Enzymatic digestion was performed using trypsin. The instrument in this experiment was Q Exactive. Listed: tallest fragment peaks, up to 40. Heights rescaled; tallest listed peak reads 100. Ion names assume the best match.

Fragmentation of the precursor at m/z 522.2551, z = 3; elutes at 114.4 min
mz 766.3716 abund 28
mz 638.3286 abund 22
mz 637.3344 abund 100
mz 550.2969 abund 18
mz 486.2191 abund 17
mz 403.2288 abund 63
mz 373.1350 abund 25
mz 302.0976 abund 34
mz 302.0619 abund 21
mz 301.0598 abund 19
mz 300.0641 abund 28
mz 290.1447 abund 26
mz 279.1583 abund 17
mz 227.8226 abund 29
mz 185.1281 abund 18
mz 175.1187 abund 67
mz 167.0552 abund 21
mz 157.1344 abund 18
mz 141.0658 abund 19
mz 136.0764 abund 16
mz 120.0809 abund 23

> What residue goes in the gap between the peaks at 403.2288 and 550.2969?
The separation is 147.0681, consistent with phenylalanine (F) at residue mass 147.0684.

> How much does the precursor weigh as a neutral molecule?
By the relation M = (m/z − 1.00728) × 3, M is 1563.743 Da.

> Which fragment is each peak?
175.1187,y1 +R
290.1447,y2 +D
403.2288,y3 +L
550.2969,y4 +F
637.3344,y5 +S
766.3716,y6 +E
302.0976,b3 +ADD
373.1350,b4 +A
486.2191,b5 +L
157.1344,int. AL-CO
185.1281,int. AL
120.0809,immonium F

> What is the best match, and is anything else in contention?
ADDALAELESFLDR - 0.99

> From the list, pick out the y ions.
y1, y2, y3, y4, y5 and y6.

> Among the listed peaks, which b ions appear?
b3, b4 and b5.

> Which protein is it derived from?
Endonuclease MutS2 (mutS2, Q1D4Q8), residues 732 to 745.

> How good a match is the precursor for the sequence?
Since the calculated m/z is 522.2545, the error works out to +1.2 ppm.